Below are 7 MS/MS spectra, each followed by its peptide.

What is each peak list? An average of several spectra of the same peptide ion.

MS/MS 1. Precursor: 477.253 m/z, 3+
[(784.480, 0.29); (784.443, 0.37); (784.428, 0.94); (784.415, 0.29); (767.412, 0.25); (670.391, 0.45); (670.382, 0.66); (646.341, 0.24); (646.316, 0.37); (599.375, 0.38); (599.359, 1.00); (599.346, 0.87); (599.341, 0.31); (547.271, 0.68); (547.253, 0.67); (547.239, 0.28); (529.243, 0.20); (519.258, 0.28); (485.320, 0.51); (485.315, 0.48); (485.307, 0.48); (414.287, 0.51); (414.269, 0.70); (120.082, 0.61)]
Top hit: AAEAGFVNANAPVAK [fairly high, 90%]
Chemical formula: C63H100N18O20 | Calculated mass: 1428.7361 Da | Share of listed intensity explained: 49%
Fragment matches: imm. F (120.08) | y4 (414.27) | y5 (485.31) | a6 (519.26) | b6-18 (529.24) | b6 (547.25) | y6 (599.35) | b7 (646.32) | y7 (670.39) | y8-17 (767.41) | y8 (784.43)

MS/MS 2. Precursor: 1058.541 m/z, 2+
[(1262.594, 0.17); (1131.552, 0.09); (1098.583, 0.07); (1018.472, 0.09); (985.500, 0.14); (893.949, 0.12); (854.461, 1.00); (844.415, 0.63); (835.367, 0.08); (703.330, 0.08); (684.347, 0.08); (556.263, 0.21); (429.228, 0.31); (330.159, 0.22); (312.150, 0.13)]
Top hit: DTIVPASGNYLMPPSDLVAR [fairly high, 90%]
Chemical formula: C93H150N24O30S | Calculated mass: 2115.0670 Da | Share of listed intensity explained: 89%
Fragment matches: b3-18 (312.15) | b3 (330.16) | b4 (429.23) | b7 (684.35) | y16^2+ (844.42) | y8 (854.46) | y17^2+ (893.95) | y9 (985.50) | b10 (1018.47) | y10 (1098.58) | b11 (1131.55) | b12 (1262.59)

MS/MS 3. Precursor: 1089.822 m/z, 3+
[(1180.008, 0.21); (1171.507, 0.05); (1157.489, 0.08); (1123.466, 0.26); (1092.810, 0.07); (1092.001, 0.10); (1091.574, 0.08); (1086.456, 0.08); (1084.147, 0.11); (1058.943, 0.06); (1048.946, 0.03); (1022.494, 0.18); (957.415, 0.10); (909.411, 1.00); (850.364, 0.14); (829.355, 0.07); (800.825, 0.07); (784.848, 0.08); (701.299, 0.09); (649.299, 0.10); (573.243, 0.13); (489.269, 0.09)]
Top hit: ASEGEVQQQEAEADQVVDSNMLPYC[Carbamidomethyl]SINR [fairly high, 90%]
Chemical formula: C133H211N39O53S2 | Calculated mass: 3266.4456 Da | Share of listed intensity explained: 63%
Fragment matches: y4 (489.27) | b6 (573.24) | y5 (649.30) | b7 (701.30) | y13^2+ (784.85) | b8 (829.36) | y7 (909.41) | b9 (957.42) | y8 (1022.49) | b10 (1086.46) | b11 (1157.49)

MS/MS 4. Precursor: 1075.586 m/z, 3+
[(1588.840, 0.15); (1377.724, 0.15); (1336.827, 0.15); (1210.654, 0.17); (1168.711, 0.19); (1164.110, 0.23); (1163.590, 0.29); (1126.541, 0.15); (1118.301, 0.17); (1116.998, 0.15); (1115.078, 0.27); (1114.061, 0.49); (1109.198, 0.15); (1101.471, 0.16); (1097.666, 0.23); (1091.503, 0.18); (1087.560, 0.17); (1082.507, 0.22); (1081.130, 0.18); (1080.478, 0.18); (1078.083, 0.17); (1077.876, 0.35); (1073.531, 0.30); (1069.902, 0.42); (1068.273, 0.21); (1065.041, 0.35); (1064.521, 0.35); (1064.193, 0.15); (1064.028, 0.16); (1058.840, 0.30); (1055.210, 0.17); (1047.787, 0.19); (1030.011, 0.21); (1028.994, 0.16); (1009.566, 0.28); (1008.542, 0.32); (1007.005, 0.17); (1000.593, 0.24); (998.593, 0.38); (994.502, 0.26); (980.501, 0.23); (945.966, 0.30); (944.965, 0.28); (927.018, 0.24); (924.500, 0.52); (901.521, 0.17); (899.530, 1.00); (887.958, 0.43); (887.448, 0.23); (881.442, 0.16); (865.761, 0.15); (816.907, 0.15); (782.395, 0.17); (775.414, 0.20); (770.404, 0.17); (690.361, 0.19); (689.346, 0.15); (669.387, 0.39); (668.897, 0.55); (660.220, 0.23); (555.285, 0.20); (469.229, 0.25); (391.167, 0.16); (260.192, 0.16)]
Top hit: ALC[Carbamidomethyl]LPSKPSPSAPAPADIDPAAVVPAVMQLLK [fairly high, 90%]
Chemical formula: C145H242N36O42S2 | Calculated mass: 3223.7349 Da | Share of listed intensity explained: 48%
Fragment matches: y2 (260.19) | b9-17^2+ (469.23) | b5 (555.29) | y13^2+ (668.90) | b14^2+ (689.35) | b7 (770.40) | b18^2+ (887.45) | b18^2+ isotope (887.96) | y8 (899.53) | y18^2+ (924.50) | b19^2+ (944.97) | y9 (998.59) | y20^2+ (1008.54) | b21^2+ (1028.99) | b22^2+ (1064.52) | b22^2+ isotope (1065.04) | precursor-17^3+ (1069.90) | y22^2+ (1087.56) | y10 (1097.67) | b23^2+ (1114.06) | b24^2+ (1163.59) | b24^2+ isotope (1164.11) | y11 (1168.71) | b14 (1377.72)

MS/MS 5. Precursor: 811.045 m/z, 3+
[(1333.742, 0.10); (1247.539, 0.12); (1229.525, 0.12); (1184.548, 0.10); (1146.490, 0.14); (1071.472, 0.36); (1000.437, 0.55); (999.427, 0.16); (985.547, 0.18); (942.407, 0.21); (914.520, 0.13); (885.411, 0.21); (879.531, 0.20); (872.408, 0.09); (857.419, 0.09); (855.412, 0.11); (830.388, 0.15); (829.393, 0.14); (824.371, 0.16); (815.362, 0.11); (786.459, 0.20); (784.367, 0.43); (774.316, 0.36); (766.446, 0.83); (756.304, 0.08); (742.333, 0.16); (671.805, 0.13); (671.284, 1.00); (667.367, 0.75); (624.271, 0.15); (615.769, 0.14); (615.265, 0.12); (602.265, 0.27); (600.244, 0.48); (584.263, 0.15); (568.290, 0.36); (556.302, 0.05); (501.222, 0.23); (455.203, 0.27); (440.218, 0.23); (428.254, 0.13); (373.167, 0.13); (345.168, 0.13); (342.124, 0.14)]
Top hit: DSGLQTGDPAGFTLADTLAC[Carbamidomethyl]GAVGH [high, 99%]
Chemical formula: C102H159N29O38S | Calculated mass: 2430.1122 Da | Share of listed intensity explained: 54%
Fragment matches: a4 (345.17) | b4 (373.17) | y5 (440.22) | b5 (501.22) | b6-18 (584.26) | y6 (600.24) | b6 (602.27) | y7 (671.28) | b8-18 (756.30) | b8 (774.32) | y8 (784.37) | y17^2+ (829.39) | y9 (885.41) | b10 (942.41) | b11 (999.43) | y10 (1000.44) | y11 (1071.47) | b12 (1146.49) | y12 (1184.55) | b13-18 (1229.53) | b13 (1247.54)

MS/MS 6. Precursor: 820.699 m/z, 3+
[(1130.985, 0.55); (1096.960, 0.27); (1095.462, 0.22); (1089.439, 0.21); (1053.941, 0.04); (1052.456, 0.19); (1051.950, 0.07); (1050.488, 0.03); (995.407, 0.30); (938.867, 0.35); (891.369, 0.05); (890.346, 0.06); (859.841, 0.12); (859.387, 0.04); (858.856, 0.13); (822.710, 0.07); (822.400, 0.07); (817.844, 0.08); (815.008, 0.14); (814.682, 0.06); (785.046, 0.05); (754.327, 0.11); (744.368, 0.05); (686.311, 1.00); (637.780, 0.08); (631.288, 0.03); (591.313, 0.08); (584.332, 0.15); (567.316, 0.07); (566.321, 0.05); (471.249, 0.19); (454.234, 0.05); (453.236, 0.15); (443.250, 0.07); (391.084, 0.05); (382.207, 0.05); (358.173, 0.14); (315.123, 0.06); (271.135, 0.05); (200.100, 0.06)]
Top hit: AQASLIC[Carbamidomethyl]DDDPPEIKEDDDTGR [fairly high, 90%]
Chemical formula: C99H158N28O43S | Calculated mass: 2459.0758 Da | Share of listed intensity explained: 77%
Fragment matches: b2 (200.10) | b3 (271.14) | b4 (358.17) | internal C[Carbamidomethyl]DD (391.08) | a5 (443.25) | b5-18 (453.24) | b5-18 isotope (454.23) | b5 (471.25) | b6-18 (566.32) | b6 (584.33) | y11^2+ (637.78) | y12^2+ (686.31) | b7 (744.37) | y20^3+ (754.33) | precursor-18^3+ (814.68) | precursor-17^3+ (815.01) | y15^2+ (858.86) | b8 (859.39) | y16^2+ (938.87) | y17^2+ (995.41) | y18^2+ (1051.95) | b10 (1089.44) | y19^2+ (1095.46) | y20^2+ (1130.99)

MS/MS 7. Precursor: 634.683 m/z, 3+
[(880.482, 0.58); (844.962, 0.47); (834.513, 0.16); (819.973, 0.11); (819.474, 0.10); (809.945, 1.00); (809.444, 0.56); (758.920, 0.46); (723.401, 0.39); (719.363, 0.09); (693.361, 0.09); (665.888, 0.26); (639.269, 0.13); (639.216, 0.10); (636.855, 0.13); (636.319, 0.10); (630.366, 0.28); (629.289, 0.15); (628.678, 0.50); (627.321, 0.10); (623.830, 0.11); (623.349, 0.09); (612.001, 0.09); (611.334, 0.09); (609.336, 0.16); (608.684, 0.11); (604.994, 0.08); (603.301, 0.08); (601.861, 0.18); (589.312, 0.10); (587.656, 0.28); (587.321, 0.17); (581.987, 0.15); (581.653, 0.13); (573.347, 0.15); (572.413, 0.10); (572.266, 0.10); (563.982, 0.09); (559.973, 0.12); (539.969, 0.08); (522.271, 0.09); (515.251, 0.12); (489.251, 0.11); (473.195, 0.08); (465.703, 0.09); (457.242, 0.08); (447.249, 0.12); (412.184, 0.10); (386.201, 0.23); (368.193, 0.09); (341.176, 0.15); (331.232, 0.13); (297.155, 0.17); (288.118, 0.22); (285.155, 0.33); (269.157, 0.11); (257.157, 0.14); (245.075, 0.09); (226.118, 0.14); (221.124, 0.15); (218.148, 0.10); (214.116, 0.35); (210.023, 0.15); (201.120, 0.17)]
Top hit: AAAATADAGGPTIFDKIIAK [high, 99%]
Chemical formula: C85H140N22O27 | Calculated mass: 1901.0258 Da | Share of listed intensity explained: 64%
Fragment matches: y2-17 (201.12) | b3 (214.12) | y2 (218.15) | a4 (257.16) | b4 (285.16) | internal TAD (288.12) | y3 (331.23) | b5-18 (368.19) | b5 (386.20) | b6 (457.24) | b7 (572.27) | y5 (572.41) | y10^2+ (573.35) | y18^3+ (587.32) | y18^3+ isotope (587.66) | y11^2+ (601.86) | precursor-18^3+ (628.68) | y12^2+ (630.37) | y13^2+ (665.89) | y14^2+ (723.40) | y15^2+ (758.92) | y16^2+ (809.44) | y16^2+ isotope (809.95) | y7 (834.51) | y17^2+ (844.96) | y18^2+ (880.48)

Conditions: In terms of species, the sample is from Zea mays. Dissociation method: CID.